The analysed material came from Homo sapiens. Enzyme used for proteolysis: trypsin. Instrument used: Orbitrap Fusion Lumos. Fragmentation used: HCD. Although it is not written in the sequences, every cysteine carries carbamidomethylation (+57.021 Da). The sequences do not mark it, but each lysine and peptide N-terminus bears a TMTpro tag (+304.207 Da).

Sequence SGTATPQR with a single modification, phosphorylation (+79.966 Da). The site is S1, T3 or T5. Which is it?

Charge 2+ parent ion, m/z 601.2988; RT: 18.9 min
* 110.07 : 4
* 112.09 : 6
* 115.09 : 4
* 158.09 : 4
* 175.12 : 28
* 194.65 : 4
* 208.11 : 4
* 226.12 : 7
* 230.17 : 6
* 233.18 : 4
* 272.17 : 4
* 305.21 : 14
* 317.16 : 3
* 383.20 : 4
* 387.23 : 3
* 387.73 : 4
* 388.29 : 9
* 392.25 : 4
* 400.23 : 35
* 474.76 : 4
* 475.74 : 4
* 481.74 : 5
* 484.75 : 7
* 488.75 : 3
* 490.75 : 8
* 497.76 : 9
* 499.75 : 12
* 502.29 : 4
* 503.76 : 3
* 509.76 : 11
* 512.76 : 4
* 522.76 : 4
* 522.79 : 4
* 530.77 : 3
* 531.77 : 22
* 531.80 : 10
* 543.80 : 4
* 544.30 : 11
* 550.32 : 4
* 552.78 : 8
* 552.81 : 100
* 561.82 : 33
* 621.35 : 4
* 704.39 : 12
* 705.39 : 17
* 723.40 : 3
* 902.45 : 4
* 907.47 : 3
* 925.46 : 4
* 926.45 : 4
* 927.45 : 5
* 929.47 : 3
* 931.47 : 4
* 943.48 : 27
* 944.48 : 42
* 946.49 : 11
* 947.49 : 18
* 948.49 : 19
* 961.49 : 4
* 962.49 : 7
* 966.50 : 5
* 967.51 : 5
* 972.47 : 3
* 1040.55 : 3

It is T5, and not T3, that fits b(3) at 550.32 and b(4) at 621.35. The assignment to T5 agrees with b(1) at 392.25, b(3) at 550.32 and b(4) at 621.35, while the assignment to S1 does not. With the modification at T5, the peptide reads SGTAT(ph)PQR.

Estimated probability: 0.99
Explained peaks:
175.12: y(1)
400.23: y(3)
392.25: b(1)
550.32: b(3)
621.35: b(4)
158.09: y(1)-NH3
383.20: y(3)-NH3
704.39: b(5)-H3PO4
112.09: imm R-NH3
305.21: cleaved tag